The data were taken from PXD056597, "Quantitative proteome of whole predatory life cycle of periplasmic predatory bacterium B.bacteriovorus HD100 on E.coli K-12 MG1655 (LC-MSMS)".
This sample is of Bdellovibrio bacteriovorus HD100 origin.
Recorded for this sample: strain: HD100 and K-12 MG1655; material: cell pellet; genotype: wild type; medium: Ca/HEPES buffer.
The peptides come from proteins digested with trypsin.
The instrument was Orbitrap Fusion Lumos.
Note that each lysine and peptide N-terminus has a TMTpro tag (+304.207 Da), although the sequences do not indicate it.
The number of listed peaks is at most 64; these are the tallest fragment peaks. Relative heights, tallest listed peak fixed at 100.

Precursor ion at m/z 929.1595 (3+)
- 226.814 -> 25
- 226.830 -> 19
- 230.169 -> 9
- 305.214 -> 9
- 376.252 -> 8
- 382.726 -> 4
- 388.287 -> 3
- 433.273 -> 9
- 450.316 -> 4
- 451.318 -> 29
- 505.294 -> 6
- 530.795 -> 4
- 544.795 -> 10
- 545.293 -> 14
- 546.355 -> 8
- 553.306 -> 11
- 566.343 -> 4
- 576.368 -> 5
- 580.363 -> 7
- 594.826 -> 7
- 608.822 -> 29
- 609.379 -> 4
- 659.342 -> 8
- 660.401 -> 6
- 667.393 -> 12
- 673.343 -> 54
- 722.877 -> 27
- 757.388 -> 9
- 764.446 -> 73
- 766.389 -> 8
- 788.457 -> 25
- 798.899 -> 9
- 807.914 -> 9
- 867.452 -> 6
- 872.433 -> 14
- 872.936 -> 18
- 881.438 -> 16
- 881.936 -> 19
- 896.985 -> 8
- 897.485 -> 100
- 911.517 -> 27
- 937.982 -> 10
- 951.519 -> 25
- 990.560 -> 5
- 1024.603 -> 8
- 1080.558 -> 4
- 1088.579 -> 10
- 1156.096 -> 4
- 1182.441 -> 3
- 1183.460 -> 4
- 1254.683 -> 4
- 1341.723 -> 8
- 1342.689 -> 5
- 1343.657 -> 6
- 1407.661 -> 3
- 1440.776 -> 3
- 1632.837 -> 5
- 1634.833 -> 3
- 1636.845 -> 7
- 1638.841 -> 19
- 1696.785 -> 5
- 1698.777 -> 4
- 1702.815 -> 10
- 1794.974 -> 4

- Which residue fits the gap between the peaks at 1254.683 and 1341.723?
  The gap is 87.040, which matches serine (S), residue mass 87.032.

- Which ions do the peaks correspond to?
  451.32 (y1+); 580.36 (y2+); 667.39 (y3+); 764.45 (y4+); 382.73 (y4++); 911.52 (y5+); 1024.60 (y6+); 1254.68 (y8+); 1341.72 (y9+); 1440.78 (y10+); 433.27 (b2+); 546.36 (b3+); 660.40 (b4+); 788.46 (b5+); 951.52 (b6+); 1088.58 (b7+); 544.80 (b7++); 608.82 (b8++); 673.34 (b9++); 722.88 (b10++); 766.39 (b11++); 1632.84 (b12+); 881.44 (b13++); 937.98 (b14++); 757.39 (b11-H2O++); 807.91 (b12-H2O++); 872.43 (b13-H2O++); 872.94 (b13-NH3++); 305.21 (tag ion); 881.94 (b13++ isotope)

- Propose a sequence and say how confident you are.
  GALNQYHQEVSTEIFPSEK (confidence 0.99)